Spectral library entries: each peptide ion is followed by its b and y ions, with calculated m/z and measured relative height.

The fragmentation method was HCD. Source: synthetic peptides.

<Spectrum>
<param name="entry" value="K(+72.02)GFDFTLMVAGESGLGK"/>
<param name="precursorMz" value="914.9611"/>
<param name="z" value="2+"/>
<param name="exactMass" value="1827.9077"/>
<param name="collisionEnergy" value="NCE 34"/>
<mz_array>147.113 204.134 258.145 405.213 647.336 718.373 948.482 1111.549</mz_array>
<intensity_array>100 58 91 88 43 86 51 49</intensity_array>
<ion>"y1" "y2" "b2" "b3" "y7" "y8" "y10" "b9"</ion>
</Spectrum>

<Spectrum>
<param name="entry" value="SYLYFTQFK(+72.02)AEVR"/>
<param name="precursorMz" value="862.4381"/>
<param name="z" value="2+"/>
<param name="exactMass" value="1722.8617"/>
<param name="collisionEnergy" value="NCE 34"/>
<mz_array>175.119 251.103 274.187 364.187 403.230 474.267 527.250 674.318 674.383 821.452 949.510 1050.558 1197.626 1360.690 1473.774</mz_array>
<intensity_array>25 88 22 42 11 21 3 3 22 46 38 85 100 65 14</intensity_array>
<ion>"y1" "b2" "y2" "b3" "y3" "y4" "b4" "b5" "y5" "y6" "y7" "y8" "y9" "y10" "y11"</ion>
</Spectrum>

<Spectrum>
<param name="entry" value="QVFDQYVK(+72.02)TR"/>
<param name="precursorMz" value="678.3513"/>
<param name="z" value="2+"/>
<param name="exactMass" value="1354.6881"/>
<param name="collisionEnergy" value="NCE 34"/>
<mz_array>175.119 228.134 276.167 375.203 476.283 490.230 575.351 614.322 738.414 866.473 880.420 981.500 1128.568 1227.637</mz_array>
<intensity_array>35 18 13 5 34 2 33 13 49 42 5 43 100 7</intensity_array>
<ion>"y1" "b2" "y2" "b3" "y3" "b4" "y4" "y9^2" "y5" "y6" "b7" "y7" "y8" "y9"</ion>
</Spectrum>

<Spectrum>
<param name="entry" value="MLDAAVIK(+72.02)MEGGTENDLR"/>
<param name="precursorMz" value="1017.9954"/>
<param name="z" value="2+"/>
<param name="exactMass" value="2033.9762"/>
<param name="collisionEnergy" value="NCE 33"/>
<mz_array>175.119 245.132 288.203 360.159 403.230 431.196 502.233 517.273 601.301 646.315 714.385 747.363 804.385 861.406 914.502 990.449 1121.489 1321.605 1434.689 1533.758 1604.795 1675.832 1790.859</mz_array>
<intensity_array>28 9 57 29 3 13 28 10 26 3 7 5 13 54 3 47 85 100 93 38 17 4 3</intensity_array>
<ion>"y1" "b2" "y2" "b3" "y3" "b4" "b5" "y4" "b6" "y5" "b7" "y6" "y7" "y8" "b8" "y9" "y10" "y11" "y12" "y13" "y14" "y15" "y16"</ion>
</Spectrum>

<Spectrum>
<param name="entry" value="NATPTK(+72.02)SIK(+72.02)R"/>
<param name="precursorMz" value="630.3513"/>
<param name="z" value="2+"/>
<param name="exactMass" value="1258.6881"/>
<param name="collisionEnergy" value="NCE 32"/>
<mz_array>175.119 186.087 287.135 375.235 388.237 438.761 485.235 487.287 488.319 537.811 543.295 575.351 775.467 876.515 973.568 1074.615 1085.584</mz_array>
<intensity_array>16 33 20 4 2 4 1 41 2 15 2 18 11 11 100 14 1</intensity_array>
<ion>"y1" "b2" "b3" "y2" "y5^2" "y6^2" "b5" "y7^2" "y3" "y8^2" "b9^2" "y4" "y5" "y6" "y7" "y8" "b9"</ion>
</Spectrum>

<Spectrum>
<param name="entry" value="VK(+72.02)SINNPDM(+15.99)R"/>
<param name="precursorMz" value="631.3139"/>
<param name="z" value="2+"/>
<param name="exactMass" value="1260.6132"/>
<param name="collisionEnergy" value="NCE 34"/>
<mz_array>175.119 300.192 322.154 387.224 437.181 500.308 534.234 581.780 614.351 648.277 728.394 762.320 875.404 962.436 1162.552</mz_array>
<intensity_array>9 59 32 28 2 1 34 4 1 16 3 33 21 100 5</intensity_array>
<ion>"y1" "b2" "y2" "b3" "y3" "b4" "y4" "y9^2" "b5" "y5" "b6" "y6" "y7" "y8" "y9"</ion>
</Spectrum>

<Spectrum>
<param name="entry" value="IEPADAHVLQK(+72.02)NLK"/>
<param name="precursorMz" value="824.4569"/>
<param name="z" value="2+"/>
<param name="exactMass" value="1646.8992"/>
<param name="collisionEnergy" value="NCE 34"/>
<mz_array>147.113 243.134 260.197 340.187 374.240 411.224 526.317 561.835 574.356 597.288 619.349 654.867 702.414 703.394 734.347 767.915 815.499 833.415 914.567 946.499 1051.626 1074.558 1122.663 1237.690 1308.727 1388.717 1405.780</mz_array>
<intensity_array>18 23 10 2 15 5 11 10 16 4 10 7 17 100 8 3 52 9 34 5 31 3 16 13 8 6 32</intensity_array>
<ion>"y1" "b2" "y2" "b3" "y3" "b4" "y8^2" "y9^2" "y4" "b6" "y10^2" "y11^2" "y5" "y12^2" "b7" "y13^2" "y6" "b8" "y7" "b9" "y8" "b10" "y9" "y10" "y11" "b12" "y12"</ion>
</Spectrum>